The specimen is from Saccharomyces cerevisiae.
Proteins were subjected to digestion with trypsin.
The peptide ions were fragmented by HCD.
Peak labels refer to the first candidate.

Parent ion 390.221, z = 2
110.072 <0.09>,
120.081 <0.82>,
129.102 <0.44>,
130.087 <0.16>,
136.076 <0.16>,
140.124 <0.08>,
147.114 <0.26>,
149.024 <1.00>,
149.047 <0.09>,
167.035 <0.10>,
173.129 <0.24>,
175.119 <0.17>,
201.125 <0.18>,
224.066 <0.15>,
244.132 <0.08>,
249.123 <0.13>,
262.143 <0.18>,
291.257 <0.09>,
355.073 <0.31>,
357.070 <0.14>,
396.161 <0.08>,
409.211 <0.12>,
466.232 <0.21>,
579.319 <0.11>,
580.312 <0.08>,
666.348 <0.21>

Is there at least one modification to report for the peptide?
Negative.

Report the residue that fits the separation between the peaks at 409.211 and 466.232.
A residue mass of 57.021, that of glycine (G), matches the observed gap of 57.021.

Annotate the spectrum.
y1 +K = 147.114 | y2 +D = 262.143 | y3 +F = 409.211 | y4 +G = 466.232 | y5 +I = 579.319 | y6 +S = 666.348 | b2 +LS = 201.125 | y1-H2O = 129.102 | y1-NH3 = 130.087 | y2-H2O = 244.132 | a2 = 173.129 | imm F = 120.081

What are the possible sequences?
LSIGFDK [99%]

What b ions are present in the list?
b2.

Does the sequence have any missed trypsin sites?
No missed cleavages.

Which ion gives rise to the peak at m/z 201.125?
The peak at m/z 201.125 is the ion b2, which here means the first 2 residues (LS), charge 1+.

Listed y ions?
y1, y2, y3, y4, y5 and y6.